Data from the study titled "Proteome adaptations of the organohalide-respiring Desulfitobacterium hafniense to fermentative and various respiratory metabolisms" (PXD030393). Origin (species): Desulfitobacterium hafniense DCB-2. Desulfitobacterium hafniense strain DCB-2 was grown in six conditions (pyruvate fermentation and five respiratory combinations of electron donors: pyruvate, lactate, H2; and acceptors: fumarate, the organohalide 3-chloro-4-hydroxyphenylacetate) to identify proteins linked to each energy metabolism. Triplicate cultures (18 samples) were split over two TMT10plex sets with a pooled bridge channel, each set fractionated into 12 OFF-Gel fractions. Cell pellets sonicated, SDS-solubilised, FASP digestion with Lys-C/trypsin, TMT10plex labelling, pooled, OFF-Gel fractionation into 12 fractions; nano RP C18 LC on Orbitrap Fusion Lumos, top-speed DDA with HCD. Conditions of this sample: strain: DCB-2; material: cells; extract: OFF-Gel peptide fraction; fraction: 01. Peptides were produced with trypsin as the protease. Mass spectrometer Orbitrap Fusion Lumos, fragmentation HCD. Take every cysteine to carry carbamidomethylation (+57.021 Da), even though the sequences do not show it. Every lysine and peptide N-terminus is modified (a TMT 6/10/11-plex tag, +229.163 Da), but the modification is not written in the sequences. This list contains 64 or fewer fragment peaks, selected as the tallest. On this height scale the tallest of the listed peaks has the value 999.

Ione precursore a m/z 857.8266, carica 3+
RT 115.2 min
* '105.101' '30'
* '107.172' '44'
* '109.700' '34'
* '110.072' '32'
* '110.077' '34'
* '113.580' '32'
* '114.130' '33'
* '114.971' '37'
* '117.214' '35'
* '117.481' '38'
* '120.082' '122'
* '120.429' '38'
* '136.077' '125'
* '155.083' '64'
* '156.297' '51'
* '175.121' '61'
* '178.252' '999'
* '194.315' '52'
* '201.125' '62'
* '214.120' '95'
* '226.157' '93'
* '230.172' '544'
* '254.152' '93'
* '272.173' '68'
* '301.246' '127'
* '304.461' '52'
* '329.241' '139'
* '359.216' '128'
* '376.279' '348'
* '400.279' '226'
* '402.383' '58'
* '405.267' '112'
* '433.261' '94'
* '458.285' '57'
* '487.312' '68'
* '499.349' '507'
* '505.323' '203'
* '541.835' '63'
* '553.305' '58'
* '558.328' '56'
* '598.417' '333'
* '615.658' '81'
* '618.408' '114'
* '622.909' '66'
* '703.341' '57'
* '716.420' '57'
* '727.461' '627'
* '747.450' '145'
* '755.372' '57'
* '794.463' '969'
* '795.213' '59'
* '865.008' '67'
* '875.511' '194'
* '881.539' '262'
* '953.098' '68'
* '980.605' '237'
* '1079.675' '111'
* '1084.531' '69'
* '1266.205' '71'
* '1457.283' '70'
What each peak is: [(120.082, "Imm-F"), (155.083, "int(PG)"), (214.120, "int(VN)"), (230.172, "tag ion"), (254.152, "int(PGV)"), (301.246, "a1"), (329.241, "b1"), (376.279, "y1"), (400.279, "b2"), (487.312, "y2-H2O"), (499.349, "b3"), (505.323, "y2"), (598.417, "b4"), (618.408, "y3"), (727.461, "b5"), (747.450, "y4"), (875.511, "y5"), (881.539, "b7"), (980.605, "b8"), (1079.675, "b9")]
Top hit: VAVVEPGVVNFDLQQELEK
Match probability: 99%
Elemental formula: C111[13C]8H193N25[15N]2O35; Mass error: +8.5 ppm; Backbone bonds with an ion: 13 of 18; Source protein: D-lactate dehydrogenase (Cytochrome) (Dhaf_4382, B8FVI5); Protein's organism: Desulfitobacterium hafniense; Measured neutral mass: 2570.458 Da; Termini: one end was not made by the enzyme; Residues whose order the peaks leave open: P6-G7, N10-Q14